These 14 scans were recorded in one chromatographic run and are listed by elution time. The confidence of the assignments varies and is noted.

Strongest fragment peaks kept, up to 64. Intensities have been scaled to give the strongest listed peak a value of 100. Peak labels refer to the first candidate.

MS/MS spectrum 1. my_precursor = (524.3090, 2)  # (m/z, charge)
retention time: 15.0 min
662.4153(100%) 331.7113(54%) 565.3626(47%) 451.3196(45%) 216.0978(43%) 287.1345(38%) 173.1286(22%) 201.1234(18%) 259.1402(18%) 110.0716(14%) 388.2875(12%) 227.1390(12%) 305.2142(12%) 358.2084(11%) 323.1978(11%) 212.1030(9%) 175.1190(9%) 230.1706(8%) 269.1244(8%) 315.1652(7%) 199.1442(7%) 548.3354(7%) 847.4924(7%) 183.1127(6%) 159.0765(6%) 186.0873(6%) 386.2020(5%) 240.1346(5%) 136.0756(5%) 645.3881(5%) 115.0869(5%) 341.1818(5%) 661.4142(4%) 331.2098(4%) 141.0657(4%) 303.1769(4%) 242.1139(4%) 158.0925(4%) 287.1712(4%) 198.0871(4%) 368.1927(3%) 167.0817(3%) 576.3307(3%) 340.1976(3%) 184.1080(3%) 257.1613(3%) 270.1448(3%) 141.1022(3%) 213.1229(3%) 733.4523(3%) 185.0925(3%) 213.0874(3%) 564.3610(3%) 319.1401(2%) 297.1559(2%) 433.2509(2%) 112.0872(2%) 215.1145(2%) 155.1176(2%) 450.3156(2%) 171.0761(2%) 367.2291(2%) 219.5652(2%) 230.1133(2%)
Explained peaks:
mz,ion
451.3196,y1
565.3626,y2
662.4153,y3
733.4523,y4
367.2291,y4^2+
847.4924,y6
201.1234,b2
315.1652,b4
386.2020,b5
548.3354,y2-17
645.3881,y3-17
183.1127,b2-18
240.1346,b3-18
297.1559,b4-18
368.1927,b5-18
173.1286,a2
287.1712,a4
358.2084,a5
141.0657,internal TG-18
159.0765,internal TG
184.1080,internal PN-28
186.0873,internal GGA
198.0871,internal TGG-18
212.1030,internal PN
216.0978,internal TGG
287.1345,internal TGGA
305.2142,whole tag
Best candidate: VTGGAPNK[TMTpro] 98%
Molecular formula: C39[13C]7H79N11[15N]2O14
Theoretical neutral mass: 1046.6045 Da
Precursor error: -1.0 ppm

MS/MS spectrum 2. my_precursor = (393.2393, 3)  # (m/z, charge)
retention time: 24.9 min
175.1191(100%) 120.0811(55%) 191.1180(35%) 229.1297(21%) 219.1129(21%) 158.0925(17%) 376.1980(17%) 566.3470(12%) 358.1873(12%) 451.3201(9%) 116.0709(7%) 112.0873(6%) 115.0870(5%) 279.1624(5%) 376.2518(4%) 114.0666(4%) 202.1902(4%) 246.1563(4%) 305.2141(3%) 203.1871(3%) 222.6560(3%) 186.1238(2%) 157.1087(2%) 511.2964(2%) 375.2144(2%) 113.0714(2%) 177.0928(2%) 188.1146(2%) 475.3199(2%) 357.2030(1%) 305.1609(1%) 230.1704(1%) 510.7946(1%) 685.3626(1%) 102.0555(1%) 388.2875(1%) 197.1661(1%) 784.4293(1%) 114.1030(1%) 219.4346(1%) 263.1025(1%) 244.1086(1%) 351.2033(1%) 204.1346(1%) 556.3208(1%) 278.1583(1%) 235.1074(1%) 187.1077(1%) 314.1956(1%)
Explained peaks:
mz,ion
175.1191,y1
222.6560,y3^2+
376.2518,b1
475.3199,b2
157.1087,y1-18
158.0925,y1-17
314.1956,y2-17
556.3208,y4-17
685.3626,y5-17
784.4293,y6-17
102.0555,Imm-E
112.0873,Imm-R-17
305.2141,whole tag
Best candidate: [TMTpro]-AVEEIRR as its M+1 isotope 90%
Molecular formula: C44[13C]7H90N14[15N]2O15
Theoretical neutral mass: 1175.6947 Da

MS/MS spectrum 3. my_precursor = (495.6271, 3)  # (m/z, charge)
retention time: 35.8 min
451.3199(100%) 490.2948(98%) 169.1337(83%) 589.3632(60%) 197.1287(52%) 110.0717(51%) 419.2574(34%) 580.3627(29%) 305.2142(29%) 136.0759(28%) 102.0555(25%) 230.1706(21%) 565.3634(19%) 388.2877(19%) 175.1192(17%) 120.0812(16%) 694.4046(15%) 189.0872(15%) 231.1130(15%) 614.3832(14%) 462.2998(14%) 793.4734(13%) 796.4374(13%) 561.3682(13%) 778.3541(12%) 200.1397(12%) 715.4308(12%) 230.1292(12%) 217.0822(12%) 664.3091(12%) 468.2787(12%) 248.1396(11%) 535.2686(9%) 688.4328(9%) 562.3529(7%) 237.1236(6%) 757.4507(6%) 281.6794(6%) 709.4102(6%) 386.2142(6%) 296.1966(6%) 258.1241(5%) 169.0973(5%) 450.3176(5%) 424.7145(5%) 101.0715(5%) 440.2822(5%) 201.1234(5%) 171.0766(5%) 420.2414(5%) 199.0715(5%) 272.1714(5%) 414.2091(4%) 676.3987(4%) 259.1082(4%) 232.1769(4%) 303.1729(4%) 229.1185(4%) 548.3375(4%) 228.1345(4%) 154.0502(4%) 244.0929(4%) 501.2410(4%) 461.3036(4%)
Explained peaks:
mz,ion
451.3199,y1
580.3627,y2
709.4102,y3
796.4374,y4
419.2574,b1
490.2948,b2
589.3632,b3
688.4328,b4
562.3529,y2-18
281.6794,y2-18^2+
757.4507,b5-18
462.2998,a2
561.3682,a3
102.0555,Imm-E
305.2142,whole tag
Best candidate: [TMTpro]-NAVVSEEK[TMTpro] as its M+1 isotope 99%
Molecular formula: C52[13C]14H112N12[15N]4O21
Theoretical neutral mass: 1482.8539 Da

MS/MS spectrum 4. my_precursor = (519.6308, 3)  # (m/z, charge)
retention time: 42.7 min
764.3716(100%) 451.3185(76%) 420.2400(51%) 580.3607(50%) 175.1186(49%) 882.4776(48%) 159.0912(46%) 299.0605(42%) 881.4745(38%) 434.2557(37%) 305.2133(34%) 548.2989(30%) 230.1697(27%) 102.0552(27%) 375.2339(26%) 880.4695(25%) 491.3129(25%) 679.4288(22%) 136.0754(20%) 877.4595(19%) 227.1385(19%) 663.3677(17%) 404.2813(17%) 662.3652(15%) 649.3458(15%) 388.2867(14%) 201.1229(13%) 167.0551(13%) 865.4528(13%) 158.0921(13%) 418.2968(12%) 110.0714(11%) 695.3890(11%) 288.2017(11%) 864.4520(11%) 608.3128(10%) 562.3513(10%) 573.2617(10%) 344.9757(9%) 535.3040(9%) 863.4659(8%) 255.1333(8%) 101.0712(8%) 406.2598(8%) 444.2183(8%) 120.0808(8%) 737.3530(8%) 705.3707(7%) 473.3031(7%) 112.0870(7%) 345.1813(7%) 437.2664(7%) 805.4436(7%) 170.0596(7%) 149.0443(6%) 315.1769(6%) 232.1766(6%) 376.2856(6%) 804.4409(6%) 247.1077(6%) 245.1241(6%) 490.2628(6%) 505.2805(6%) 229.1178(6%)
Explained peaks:
mz,ion
451.3185,y1
580.3607,y2
679.4288,y3
434.2557,b1
535.3040,b2
649.3458,b3
764.3716,b4
877.4595,b5
562.3513,y2-18
406.2598,a1
102.0552,Imm-E
305.2133,whole tag
Best candidate: [TMTpro]-ETNDIVEK[TMTpro] as its M+1 isotope 99%
Molecular formula: C55[13C]14H116N12[15N]4O23
Theoretical neutral mass: 1554.8750 Da

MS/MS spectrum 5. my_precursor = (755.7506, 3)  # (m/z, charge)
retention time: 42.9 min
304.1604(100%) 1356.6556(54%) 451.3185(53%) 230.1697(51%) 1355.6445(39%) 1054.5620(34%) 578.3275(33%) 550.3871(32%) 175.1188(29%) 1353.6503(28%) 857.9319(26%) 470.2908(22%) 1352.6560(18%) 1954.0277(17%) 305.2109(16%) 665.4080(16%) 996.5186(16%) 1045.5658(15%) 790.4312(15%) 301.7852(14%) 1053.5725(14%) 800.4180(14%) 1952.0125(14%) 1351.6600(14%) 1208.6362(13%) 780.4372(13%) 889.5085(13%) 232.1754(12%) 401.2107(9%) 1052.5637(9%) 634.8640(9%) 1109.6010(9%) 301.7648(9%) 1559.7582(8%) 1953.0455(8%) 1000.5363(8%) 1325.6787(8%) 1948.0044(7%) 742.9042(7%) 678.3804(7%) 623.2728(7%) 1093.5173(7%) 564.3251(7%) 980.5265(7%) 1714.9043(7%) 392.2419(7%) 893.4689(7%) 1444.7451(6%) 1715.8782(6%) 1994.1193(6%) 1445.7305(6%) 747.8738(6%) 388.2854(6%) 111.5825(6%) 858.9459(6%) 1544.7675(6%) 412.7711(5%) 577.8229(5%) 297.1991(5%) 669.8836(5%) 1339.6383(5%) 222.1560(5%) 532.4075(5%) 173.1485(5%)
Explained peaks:
mz,ion
451.3185,y1
550.3871,y2
665.4080,y3
780.4372,y4
996.5186,y6
1109.6010,y7
1325.6787,y9
392.2419,b1
412.7711,b2^2+
470.2908,b3^2+
578.3275,b5^2+
634.8640,b6^2+
678.3804,b7^2+
742.9042,b8^2+
800.4180,b9^2+
857.9319,b10^2+
669.8836,b7-17^2+
305.2109,whole tag
Best candidate: [TMTpro]-SK[TMTpro]DSELSEDDVK[TMTpro] as its M+1 isotope 99%
Molecular formula: C78[13C]21H165N17[15N]6O35
Theoretical neutral mass: 2263.2365 Da

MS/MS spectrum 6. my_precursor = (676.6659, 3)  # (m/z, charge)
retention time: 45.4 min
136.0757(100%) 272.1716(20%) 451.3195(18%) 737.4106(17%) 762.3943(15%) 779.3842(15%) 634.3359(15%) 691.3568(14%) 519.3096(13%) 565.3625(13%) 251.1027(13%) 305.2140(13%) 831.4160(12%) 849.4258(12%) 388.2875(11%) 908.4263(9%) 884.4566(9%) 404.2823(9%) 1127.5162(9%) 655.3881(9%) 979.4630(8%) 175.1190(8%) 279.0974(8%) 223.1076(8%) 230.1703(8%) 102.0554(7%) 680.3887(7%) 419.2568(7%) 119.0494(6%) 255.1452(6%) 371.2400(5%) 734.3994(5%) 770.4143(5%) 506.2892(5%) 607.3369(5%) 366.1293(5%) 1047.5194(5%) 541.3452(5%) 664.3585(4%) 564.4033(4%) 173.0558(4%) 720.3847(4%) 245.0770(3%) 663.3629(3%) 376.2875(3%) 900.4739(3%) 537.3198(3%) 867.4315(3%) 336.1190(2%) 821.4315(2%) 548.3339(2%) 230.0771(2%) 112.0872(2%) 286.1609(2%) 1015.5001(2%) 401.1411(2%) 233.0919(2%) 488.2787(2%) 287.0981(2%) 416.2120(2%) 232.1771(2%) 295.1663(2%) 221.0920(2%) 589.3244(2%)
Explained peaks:
mz,ion
175.1190,y1
272.1716,y2
371.2400,y3
541.3452,y5
655.3881,y6
770.4143,y7
884.4566,y8
1047.5194,y9
419.2568,b1
506.2892,b2
607.3369,b3
664.3585,b4
779.3842,b5
908.4263,b6
979.4630,b7
255.1452,y2-17
867.4315,y8-17
488.2787,b2-18
589.3244,b3-18
173.0558,internal GD
230.0771,internal ND
245.0770,internal DE
287.0981,internal DNG
401.1411,internal NDNG
102.0554,Imm-E
112.0872,Imm-R-17
136.0757,Imm-Y
305.2140,whole tag
Best candidate: [TMTpro]-NSTGDEAYNDNGLVPR as its M+2 isotope 99%
Molecular formula: C78[13C]7H133N23[15N]2O32
Theoretical neutral mass: 2024.9724 Da

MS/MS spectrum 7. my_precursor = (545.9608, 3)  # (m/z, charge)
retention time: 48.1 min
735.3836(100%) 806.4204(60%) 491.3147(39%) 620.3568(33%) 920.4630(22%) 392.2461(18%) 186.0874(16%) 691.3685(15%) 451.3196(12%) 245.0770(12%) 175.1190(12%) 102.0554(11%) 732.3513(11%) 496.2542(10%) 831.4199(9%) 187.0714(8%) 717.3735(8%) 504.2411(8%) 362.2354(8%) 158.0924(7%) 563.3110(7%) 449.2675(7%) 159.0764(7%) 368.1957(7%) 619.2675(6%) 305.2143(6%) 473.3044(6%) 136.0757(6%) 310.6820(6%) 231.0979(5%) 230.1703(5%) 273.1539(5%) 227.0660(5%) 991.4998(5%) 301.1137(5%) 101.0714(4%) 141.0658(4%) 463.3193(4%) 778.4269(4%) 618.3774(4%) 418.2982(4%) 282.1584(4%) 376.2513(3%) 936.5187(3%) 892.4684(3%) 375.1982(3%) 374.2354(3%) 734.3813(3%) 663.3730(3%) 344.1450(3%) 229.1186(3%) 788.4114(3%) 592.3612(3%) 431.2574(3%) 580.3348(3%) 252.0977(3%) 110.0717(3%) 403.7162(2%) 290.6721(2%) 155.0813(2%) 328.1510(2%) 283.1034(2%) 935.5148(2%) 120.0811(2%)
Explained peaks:
mz,ion
175.1190,y1
375.1982,y3
504.2411,y4
619.2675,y5
732.3513,y6
831.4199,y7
362.2354,b1
449.2675,b2
563.3110,b3
691.3685,b4
158.0924,y1-17
431.2574,b2-18
663.3730,a4
101.0714,Imm-Q
102.0554,Imm-E
305.2143,whole tag
Best candidate: [TMTpro]-GSNQLVLDEAER as its M+1 isotope 99%
Molecular formula: C62[13C]7H116N18[15N]2O25
Theoretical neutral mass: 1633.8596 Da

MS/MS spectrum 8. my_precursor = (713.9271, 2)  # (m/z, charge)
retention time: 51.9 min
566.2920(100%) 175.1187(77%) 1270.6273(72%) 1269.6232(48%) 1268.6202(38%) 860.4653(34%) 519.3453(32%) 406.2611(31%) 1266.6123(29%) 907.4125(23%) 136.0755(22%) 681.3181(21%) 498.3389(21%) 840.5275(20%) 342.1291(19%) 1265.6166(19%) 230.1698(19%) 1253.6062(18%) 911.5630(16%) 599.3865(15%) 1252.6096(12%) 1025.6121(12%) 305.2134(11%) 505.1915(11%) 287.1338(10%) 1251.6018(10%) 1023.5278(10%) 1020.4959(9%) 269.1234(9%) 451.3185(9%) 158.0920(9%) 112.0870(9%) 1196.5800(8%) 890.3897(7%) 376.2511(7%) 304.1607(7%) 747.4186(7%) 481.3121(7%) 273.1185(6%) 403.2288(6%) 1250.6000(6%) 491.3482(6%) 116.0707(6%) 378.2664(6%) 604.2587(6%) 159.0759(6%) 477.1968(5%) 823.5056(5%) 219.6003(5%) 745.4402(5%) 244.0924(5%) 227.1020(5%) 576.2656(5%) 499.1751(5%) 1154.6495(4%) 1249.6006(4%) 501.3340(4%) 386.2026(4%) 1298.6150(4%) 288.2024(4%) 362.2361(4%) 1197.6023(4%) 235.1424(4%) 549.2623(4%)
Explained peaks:
mz,ion
175.1187,y1
288.2024,y2
406.2611,b1
519.3453,b2
158.0920,y1-17
501.3340,b2-18
378.2664,a1
491.3482,a2
112.0870,Imm-R-17
305.2134,whole tag
Best candidate: [TMTpro]-TLLSHPWIR 15%; [TMTpro]-ALEEVEK[TMTpro] as its M+1 isotope 10%; [TMTpro]-AIEEVEK[TMTpro] as its M+1 isotope 10%

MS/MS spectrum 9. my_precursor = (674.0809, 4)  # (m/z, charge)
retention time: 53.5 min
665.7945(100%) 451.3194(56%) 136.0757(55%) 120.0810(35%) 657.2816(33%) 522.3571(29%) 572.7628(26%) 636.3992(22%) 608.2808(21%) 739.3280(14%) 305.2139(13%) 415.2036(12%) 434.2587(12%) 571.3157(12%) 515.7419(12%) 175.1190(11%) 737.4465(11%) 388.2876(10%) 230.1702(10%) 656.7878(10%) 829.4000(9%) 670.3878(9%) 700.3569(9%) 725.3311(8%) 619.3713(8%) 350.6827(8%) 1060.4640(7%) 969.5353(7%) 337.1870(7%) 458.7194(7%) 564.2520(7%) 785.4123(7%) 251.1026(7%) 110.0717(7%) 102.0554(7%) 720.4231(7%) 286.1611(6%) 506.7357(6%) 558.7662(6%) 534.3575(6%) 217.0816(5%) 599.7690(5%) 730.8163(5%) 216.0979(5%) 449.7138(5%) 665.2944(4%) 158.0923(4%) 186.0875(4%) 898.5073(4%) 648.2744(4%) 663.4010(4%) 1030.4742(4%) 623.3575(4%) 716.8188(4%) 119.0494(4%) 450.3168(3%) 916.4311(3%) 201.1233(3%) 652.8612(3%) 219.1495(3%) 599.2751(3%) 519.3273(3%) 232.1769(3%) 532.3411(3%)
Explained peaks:
mz,ion
451.3194,y1
522.3571,y2
636.3992,y3
737.4465,y4
434.2587,b1
571.3157,b2
286.1611,b2^2+
700.3569,b3
350.6827,b3^2+
829.4000,b4
415.2036,b4^2+
916.4311,b5
458.7194,b5^2+
1030.4742,b6
515.7419,b6^2+
572.7628,b7^2+
608.2808,b8^2+
665.7945,b9^2+
739.3280,b10^2+
619.3713,y3-17
720.4231,y4-17
449.7138,b5-18^2+
506.7357,b6-18^2+
564.2520,b7-17^2+
599.2751,b8-18^2+
599.7690,b8-17^2+
656.7878,b9-18^2+
657.2816,b9-17^2+
730.8163,b10-17^2+
158.0923,internal NA-28
186.0875,internal NA
201.1233,internal VT
216.0979,internal TN
217.0816,internal ES
102.0554,Imm-E
110.0717,Imm-H
120.0810,Imm-F
136.0757,Imm-Y
305.2139,whole tag
Best candidate: [TMTpro]-EHEESNNADFVTDYTNAK[TMTpro] as its M+1 isotope 99%
Molecular formula: C103[13C]14H176N26[15N]4O42
Theoretical neutral mass: 2691.2909 Da

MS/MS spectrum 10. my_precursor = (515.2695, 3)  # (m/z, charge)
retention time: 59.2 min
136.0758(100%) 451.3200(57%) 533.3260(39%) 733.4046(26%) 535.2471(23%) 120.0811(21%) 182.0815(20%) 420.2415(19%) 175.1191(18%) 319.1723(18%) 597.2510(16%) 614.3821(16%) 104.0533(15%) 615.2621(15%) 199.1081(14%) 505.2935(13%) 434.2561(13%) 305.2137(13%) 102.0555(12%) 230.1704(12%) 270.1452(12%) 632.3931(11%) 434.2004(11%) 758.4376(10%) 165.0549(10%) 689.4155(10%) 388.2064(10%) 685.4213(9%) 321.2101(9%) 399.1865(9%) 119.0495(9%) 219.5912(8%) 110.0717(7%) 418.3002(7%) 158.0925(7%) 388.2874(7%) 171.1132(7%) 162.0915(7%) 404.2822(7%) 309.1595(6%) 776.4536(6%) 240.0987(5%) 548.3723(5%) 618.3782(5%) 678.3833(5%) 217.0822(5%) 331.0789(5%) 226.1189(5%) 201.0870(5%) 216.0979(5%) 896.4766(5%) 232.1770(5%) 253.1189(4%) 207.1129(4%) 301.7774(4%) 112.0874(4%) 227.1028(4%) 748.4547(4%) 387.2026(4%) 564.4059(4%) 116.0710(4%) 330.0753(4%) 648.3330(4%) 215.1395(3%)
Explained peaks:
mz,ion
175.1191,y1
319.1723,y3
434.2004,y4
535.2471,y5
648.3330,y6
434.2561,b1
505.2935,b2
618.3782,b3
733.4046,b4
896.4766,b5
158.0925,y1-17
102.0555,Imm-E
112.0874,Imm-R-17
136.0758,Imm-Y
305.2137,whole tag
Best candidate: [TMTpro]-EALDYITN[Deamidated]GSR 99%
Molecular formula: C60[13C]7H107N15[15N]2O24
Theoretical neutral mass: 1542.7850 Da
Precursor error: +1.1 ppm

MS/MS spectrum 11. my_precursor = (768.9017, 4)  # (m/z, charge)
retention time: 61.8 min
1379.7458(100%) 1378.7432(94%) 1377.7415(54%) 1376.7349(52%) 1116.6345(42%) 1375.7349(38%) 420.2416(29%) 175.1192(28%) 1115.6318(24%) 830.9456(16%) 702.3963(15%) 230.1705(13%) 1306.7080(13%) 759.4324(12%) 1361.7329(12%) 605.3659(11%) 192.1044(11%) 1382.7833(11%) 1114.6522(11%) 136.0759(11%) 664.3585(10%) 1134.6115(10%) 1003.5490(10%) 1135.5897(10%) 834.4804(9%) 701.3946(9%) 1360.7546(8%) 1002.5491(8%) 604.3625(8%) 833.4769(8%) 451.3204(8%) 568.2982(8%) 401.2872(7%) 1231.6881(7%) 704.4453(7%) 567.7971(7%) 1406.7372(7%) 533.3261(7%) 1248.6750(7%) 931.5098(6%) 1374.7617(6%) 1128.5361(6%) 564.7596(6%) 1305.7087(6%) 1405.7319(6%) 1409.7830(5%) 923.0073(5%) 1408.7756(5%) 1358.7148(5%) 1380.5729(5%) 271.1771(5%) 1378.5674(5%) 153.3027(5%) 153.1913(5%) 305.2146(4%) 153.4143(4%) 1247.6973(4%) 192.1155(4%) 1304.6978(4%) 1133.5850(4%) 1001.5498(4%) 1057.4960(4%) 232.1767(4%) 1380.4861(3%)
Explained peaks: no ion series assigned
Best candidate: none found

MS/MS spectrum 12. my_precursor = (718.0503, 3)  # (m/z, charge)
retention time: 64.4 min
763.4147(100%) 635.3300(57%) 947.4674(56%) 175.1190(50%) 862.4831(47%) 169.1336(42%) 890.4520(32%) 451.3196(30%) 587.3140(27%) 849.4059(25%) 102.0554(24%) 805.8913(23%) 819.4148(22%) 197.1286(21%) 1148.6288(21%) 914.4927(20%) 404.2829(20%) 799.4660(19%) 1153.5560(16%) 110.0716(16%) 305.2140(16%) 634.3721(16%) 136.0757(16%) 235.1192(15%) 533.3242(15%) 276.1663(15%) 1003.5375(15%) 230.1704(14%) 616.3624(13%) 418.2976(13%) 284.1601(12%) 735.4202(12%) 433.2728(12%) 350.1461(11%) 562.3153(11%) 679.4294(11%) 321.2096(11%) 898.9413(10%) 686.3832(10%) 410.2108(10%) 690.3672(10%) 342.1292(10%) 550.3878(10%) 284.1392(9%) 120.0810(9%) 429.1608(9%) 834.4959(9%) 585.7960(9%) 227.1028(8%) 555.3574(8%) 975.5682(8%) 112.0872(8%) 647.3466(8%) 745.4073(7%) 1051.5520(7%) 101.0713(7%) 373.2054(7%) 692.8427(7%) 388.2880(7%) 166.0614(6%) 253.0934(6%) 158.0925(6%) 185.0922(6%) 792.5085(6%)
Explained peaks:
mz,ion
175.1190,y1
587.3140,y5
686.3832,y6
799.4660,y7
914.4927,y8
1051.5520,y9
433.2728,b1
562.3153,b2
690.3672,b3
819.4148,b4
890.4520,b5
1003.5375,b6
158.0925,y1-17
284.1601,internal VPS
350.1461,internal PHD
101.0713,Imm-Q
102.0554,Imm-E
110.0716,Imm-H
112.0872,Imm-R-17
305.2140,whole tag
Best candidate: [TMTpro]-QEQEALPHDLVPSLDR as its M+1 isotope 99%
Molecular formula: C87[13C]7H152N24[15N]2O31
Theoretical neutral mass: 2150.1292 Da

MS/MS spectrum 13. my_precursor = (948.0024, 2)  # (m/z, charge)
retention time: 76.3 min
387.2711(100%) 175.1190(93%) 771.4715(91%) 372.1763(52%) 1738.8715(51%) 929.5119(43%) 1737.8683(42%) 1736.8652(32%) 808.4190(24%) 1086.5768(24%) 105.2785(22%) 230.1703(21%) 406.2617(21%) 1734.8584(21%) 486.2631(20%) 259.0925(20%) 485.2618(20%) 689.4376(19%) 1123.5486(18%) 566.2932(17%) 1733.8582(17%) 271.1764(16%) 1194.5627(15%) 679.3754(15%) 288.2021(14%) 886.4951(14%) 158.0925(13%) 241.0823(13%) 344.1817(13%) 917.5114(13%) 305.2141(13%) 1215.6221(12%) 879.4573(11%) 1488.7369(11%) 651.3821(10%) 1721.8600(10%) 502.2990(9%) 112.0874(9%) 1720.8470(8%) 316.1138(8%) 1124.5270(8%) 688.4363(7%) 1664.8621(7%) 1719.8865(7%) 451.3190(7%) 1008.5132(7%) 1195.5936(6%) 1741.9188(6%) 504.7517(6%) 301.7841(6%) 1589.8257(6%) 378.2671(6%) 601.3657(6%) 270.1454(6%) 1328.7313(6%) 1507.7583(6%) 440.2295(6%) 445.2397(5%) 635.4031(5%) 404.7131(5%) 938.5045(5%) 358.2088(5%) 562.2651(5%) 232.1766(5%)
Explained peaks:
mz,ion
175.1190,y1
288.2021,y2
387.2711,y3
502.2990,y4
601.3657,y5
771.4715,y7
886.4951,y8
1086.5768,y10
1215.6221,y11
1488.7369,y13
406.2617,b1
566.2932,b2
679.3754,b3
808.4190,b4
879.4573,b5
1194.5627,b8
1719.8865,b13
158.0925,y1-17
271.1764,y2-17
378.2671,a1
651.3821,a3
316.1138,internal AED
112.0874,Imm-R-17
305.2141,whole tag
Best candidate: [TMTpro]-TC[Carbamidomethyl]IEAEDAVVDVLR as its M+1 isotope 99%
Molecular formula: C74[13C]7H137N19[15N]2O28S
Theoretical neutral mass: 1892.9838 Da

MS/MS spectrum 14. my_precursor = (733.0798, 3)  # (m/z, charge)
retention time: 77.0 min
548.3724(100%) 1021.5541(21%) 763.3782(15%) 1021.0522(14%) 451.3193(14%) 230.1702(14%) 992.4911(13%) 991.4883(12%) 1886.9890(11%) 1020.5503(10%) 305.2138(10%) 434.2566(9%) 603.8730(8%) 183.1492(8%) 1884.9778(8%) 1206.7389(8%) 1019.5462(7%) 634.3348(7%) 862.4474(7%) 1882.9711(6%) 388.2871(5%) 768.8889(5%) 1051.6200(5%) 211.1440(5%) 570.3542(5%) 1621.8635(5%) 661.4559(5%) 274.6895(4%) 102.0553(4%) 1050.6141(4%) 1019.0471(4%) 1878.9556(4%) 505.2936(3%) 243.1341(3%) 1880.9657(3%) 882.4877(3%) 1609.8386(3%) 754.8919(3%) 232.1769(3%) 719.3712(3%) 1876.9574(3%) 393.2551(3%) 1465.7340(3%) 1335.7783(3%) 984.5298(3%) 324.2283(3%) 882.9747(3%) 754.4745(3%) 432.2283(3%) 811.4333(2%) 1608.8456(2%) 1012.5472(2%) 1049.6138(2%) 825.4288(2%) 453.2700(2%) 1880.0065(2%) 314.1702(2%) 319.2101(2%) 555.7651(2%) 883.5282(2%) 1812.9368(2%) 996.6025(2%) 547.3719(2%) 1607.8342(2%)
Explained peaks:
mz,ion
451.3193,y1
548.3724,y2
274.6895,y2^2+
661.4559,y3
996.6025,y6
1206.7389,y8
603.8730,y8^2+
1335.7783,y9
882.4877,y13^2+
434.2566,b1
505.2936,b2
634.3348,b3
763.3782,b4
862.4474,b5
991.4883,b6
1465.7340,b10
183.1492,internal PI-28
211.1440,internal PI
324.2283,internal PIL
453.2700,internal EPIL
102.0553,Imm-E
305.2138,whole tag
992.4911,b6 isotope
Best candidate: [TMTpro]-EAEEVEPILEALPK[TMTpro] plus a sodium ion in place of a proton (+21.982 Da), site not determined 90%

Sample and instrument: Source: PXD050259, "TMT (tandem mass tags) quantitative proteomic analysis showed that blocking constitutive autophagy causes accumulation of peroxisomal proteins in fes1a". Material from Arabidopsis thaliana was analysed. Sample details: material: seedlings; medium: MS solid medium. Enzyme: trypsin. Peptides were fragmented with HCD and the spectra were recorded on Q Exactive HF.